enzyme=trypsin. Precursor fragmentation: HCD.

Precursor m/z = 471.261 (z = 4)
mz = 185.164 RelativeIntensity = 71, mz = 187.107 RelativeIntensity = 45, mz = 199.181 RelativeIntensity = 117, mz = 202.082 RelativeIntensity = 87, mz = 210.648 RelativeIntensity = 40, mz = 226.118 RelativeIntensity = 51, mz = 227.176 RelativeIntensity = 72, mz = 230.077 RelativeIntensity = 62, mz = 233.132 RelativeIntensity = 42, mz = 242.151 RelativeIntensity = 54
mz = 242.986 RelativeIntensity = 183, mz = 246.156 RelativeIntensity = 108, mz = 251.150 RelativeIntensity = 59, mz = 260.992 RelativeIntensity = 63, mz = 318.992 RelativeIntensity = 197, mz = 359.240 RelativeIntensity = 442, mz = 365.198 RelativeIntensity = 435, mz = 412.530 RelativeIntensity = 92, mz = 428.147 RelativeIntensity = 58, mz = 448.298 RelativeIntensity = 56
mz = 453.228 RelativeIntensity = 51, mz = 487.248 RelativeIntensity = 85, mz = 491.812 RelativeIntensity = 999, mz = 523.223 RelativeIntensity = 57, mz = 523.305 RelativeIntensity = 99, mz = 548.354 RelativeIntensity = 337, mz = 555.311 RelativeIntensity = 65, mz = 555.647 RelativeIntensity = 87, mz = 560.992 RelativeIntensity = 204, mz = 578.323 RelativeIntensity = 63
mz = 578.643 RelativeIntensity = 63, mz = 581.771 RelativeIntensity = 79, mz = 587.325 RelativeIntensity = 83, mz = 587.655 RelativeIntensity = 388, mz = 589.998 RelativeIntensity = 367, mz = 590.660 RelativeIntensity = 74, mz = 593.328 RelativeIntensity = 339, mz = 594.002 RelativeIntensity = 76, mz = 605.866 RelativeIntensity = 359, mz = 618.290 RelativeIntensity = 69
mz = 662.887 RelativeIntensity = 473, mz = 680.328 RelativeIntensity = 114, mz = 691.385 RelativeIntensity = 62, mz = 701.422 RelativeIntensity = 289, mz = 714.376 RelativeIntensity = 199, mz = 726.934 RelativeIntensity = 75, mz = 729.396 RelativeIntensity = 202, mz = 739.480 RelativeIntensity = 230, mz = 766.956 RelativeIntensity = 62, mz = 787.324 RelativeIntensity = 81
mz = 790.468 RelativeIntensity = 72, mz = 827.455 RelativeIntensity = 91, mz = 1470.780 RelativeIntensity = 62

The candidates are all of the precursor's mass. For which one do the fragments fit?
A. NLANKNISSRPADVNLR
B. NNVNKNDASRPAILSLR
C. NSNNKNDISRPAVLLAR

The answer is NSNNKNDISRPAVLLAR, option C.

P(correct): 99%
What each peak is:
* 491.812 = y9++
* 662.887 = y12++
* 359.240 = y3+
* 589.998 = y16+++
* 605.866 = y11++
* 548.354 = y10++
* 739.480 = y7+
* 560.992 = y15+++
* 199.181 = internal LL-CO
* 246.156 = y2+
* 202.082 = b2+
* 787.324 = b7+
* 726.934 = y13++
* 227.176 = internal LL
* 230.077 = internal ND
* 448.298 = y8++